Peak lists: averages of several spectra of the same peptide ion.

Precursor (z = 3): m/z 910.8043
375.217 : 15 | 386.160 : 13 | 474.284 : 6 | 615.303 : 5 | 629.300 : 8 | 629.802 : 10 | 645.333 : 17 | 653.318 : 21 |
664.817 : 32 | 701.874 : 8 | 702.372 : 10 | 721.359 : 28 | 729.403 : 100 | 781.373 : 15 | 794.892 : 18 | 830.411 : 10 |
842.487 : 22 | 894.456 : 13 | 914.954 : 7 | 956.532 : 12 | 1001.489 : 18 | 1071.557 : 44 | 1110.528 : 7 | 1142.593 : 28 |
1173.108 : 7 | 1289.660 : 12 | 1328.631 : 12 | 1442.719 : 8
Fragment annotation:
375.217: y(3)
386.160: b(4)
474.284: y(4)
645.333: y(12)++
653.318: b(7)
701.874: y(13)++
702.372: y(13)++ isotope
729.403: y(7)
781.373: b(8)
842.487: y(8)
894.456: b(9)
956.532: y(9)
1071.557: y(10)
1110.528: b(11)
1142.593: y(11)
1173.108: y(22)++
1289.660: y(12)
1328.631: b(13)
Proposed sequence: SSPNPGLQITDFALFAN(deam)NLPSAVVEK (confidence 0.90) or SSPNPGLQITDFALFANN(deam)LPSAVVEK (confidence 0.05)
Same sequence; the site is what is uncertain.
Molecular formula: C123H192N30O40 | Intensity explained: 72%

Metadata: The sample was obtained from Zea mays. The fragmentation method was CID.